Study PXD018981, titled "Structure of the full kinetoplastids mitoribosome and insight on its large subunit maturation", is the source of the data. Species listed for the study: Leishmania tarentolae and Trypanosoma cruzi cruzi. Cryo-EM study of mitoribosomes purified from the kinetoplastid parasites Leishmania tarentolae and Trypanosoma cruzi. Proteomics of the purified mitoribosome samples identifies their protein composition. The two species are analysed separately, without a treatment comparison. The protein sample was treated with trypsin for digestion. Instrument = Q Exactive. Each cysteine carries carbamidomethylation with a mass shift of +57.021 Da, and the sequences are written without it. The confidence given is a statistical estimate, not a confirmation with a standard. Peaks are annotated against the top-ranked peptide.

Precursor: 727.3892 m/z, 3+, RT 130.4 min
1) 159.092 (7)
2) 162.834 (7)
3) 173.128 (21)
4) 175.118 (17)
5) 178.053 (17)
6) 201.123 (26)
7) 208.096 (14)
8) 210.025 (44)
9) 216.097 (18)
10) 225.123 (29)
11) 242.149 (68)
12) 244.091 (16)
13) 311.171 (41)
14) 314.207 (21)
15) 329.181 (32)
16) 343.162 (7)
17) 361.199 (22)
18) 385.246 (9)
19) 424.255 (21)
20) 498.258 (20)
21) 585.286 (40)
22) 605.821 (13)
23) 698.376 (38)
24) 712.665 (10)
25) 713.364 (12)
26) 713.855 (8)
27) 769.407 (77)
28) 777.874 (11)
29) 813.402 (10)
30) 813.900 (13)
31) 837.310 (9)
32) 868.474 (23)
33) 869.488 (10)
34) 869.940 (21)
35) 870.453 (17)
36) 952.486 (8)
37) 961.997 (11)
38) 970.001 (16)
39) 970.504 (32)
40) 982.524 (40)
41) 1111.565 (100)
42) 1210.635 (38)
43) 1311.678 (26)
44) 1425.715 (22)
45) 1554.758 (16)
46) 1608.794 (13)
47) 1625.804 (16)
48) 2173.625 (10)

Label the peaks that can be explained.
1111.565 y9 | 769.407 y6 | 242.149 b2 | 311.171 b3-H2O | 585.286 y4 | 982.524 y8 | 698.376 y5 | 1210.635 y10 | 970.504 b9 | 329.181 b3 | 225.123 b2-NH3 | 201.123 SI internal | 1311.678 y11 | 868.474 y7 | 1425.715 y12 | 361.199 y2 | 314.207 SII internal | 869.940 y15++ | 173.128 SI-CO internal | 424.255 b4-H2O | 498.258 y3 | 216.097 QS internal | 175.118 y1 | 1554.758 y13 | 244.091 EN internal | 970.001 y17++ | 1625.804 y14 | 605.821 y10++ | 1608.794 y14-NH3 | 813.900 y14++ isotope | 713.364 y12++ | 777.874 y13++ | 869.488 b8 | 813.402 y14++ | 385.246 SIIA internal | 343.162 VEN internal | 159.092 W immonium

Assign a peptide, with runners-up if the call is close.
IQSIIAENTVENVALSHWR
Certainty: 99%

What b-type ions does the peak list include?
b2, b3, b8 and b9.

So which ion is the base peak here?
The m/z 1111.565 peak is y9, meaning the last 9 residues (ENVALSHWR), charge 1+.